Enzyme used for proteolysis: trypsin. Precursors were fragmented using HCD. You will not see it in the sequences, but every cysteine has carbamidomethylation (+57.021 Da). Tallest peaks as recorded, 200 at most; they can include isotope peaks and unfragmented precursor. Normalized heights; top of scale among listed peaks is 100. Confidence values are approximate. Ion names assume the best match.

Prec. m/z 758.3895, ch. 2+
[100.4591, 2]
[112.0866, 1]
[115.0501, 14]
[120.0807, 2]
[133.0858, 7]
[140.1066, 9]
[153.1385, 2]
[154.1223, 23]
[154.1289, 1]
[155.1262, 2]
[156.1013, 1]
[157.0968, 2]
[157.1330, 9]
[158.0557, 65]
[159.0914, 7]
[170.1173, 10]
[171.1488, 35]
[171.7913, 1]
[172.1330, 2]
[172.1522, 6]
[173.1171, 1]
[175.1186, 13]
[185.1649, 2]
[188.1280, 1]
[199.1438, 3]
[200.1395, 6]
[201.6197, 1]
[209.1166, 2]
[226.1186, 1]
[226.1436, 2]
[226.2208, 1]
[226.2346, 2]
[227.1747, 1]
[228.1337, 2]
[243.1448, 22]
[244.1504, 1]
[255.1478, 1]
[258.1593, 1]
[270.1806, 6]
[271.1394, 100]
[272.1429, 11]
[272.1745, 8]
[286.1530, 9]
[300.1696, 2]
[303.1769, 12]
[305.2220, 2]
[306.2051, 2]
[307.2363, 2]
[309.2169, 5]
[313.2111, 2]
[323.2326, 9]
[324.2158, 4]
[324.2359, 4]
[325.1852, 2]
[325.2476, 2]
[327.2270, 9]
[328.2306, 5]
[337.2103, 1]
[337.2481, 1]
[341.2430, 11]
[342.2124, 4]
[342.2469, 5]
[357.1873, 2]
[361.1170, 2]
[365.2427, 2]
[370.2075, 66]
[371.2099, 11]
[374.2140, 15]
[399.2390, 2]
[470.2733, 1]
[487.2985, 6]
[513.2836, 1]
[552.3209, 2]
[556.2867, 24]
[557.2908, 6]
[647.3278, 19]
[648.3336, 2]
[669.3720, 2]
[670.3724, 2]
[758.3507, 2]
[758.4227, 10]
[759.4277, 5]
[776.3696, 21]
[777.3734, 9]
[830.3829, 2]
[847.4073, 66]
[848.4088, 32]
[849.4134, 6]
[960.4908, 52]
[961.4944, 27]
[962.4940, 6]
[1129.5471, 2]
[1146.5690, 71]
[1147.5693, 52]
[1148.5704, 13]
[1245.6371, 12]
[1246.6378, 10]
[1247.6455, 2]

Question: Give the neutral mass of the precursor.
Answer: 1514.764 Da, which is the difference m/z − 1.00728 multiplied by 2.

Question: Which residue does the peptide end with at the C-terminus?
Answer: R, that is, arginine.

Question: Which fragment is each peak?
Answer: 175.1186 y1, 303.1769 y2, 374.2140 y3, 487.2985 y4, 647.3278 y5, 776.3696 y6, 847.4073 y7, 960.4908 y8, 1146.5690 y9, 1245.6371 y10, 158.0557 b1, 271.1394 b2, 370.2075 b3, 556.2867 b4, 669.3720 b5, 286.1530 y2-NH3, 357.1873 y3-NH3, 470.2733 y4-NH3, 830.3829 y7-NH3, 1129.5471 y9-NH3, 243.1448 a2, 342.2124 a3, 272.1745 int WI-CO, 300.1696 int WI, 361.1170 int AEC, 371.2099 int WIA, 399.2390 int IVW, 112.0866 imm(R-NH3), 159.0914 imm(W), 244.1504 a2 M+1, 272.1429 b2 M+1, 557.2908 b4 M+1, 648.3336 y5 M+1, 670.3724 b5 M+1, 777.3734 y6 M+1, 848.4088 y7 M+1, 849.4134 y7 M+2, 961.4944 y8 M+1, 962.4940 y8 M+2, 1147.5693 y9 M+1, 1148.5704 y9 M+2, 1246.6378 y10 M+1, 1247.6455 y10 M+2

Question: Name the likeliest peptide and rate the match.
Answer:
  (carb)-NIVWIAECIAQR	good

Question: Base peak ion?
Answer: The m/z 271.1394 peak is b2, meaning the first 2 residues (NI), charge 1+.

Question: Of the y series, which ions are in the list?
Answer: y1, y2, y3, y4, y5, y6, y7, y8, y9 and y10.